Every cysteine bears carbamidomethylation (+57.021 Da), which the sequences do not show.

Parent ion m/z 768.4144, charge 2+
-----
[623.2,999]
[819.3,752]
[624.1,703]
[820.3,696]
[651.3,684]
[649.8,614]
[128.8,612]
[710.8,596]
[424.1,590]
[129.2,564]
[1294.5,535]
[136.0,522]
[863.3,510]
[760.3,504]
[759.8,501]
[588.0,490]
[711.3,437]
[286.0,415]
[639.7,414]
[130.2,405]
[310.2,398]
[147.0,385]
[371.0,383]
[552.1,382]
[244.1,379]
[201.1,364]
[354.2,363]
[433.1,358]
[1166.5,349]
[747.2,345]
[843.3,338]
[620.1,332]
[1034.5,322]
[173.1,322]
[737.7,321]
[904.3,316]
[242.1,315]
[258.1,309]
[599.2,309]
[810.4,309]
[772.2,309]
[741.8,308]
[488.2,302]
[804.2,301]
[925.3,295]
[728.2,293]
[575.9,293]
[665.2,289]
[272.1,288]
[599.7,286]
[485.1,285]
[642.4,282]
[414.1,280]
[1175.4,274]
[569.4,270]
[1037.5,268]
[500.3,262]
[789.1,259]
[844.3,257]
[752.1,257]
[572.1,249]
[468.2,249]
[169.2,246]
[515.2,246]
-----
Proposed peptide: LKEQINWTVNYK
Estimated confidence: 0.99
Also possible: -
Theoretical neutral mass: 1534.8144 Da
Precursor error: -0.1 ppm
Explained intensity: 16%
Cleavages seen: 7 of 11
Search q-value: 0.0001
Neutral mass: 1534.814 Da
Order not shown by the fragments: L1-K2, I5-N6, W7-V9
Peaks accounted for:
| m/z | ion |
|---|---|
| 147.0 | y1 |
| 310.2 | y2 |
| 424.1 | y3 |
| 810.4 | y6 |
| 1037.5 | y8 |
| 1294.5 | y10 |
| 242.1 | b2 |
| 371.0 | b3 |
| 354.2 | b3-17 |
| 136.0 | Imm-Y |

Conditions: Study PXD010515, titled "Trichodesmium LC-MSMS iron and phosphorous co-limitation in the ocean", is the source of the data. Sampled organism(s): Trichodesmium erythraeum IMS101. Recorded for this sample: strain: IMS101. Peptides were generated by digestion with trypsin. The experiment used Orbitrap Fusion as its mass spectrometer. Fragment m/z values are accurate only to about 0.5.